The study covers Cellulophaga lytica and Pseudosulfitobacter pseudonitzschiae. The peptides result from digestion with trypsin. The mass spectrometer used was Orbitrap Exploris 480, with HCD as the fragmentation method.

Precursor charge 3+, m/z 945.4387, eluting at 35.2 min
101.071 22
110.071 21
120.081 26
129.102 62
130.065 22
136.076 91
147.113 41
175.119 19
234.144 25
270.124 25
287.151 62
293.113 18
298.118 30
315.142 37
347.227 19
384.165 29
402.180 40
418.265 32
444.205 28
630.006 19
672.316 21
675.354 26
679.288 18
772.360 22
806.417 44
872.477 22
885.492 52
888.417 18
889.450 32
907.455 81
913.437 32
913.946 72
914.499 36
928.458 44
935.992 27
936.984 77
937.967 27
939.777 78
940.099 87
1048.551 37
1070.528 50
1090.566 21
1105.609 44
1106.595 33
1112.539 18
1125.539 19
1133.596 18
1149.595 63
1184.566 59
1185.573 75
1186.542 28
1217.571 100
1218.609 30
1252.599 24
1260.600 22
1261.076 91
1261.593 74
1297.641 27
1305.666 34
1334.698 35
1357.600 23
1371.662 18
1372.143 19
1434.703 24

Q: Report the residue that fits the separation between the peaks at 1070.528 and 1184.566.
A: It works out to 114.038, which fits asparagine (N) (residue mass 114.043).

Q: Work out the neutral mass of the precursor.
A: The calculation (m/z − 1.00728) × 3 returns 2833.294 Da.

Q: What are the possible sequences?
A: QWSPSNSGSKDEAYLNYTMQEALSK
Probability: 0.98

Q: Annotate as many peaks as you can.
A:
101.071 a1
129.102 y1-H2O
136.076 imm. Y
147.113 y1
234.144 y2
287.151 a2
298.118 b2-NH3
315.142 b2
347.227 y3
384.165 b3-H2O
402.180 b3
418.265 y4
675.354 y6
679.288 b13-NH3²⁺
806.417 y7
888.417 y15²⁺
889.450 y8-H2O
907.455 y8
939.777 prec-NH3³⁺
1070.528 y9
1184.566 y10
1185.573 y10+i
1260.600 y23²⁺
1297.641 y11

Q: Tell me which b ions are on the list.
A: b2 and b3.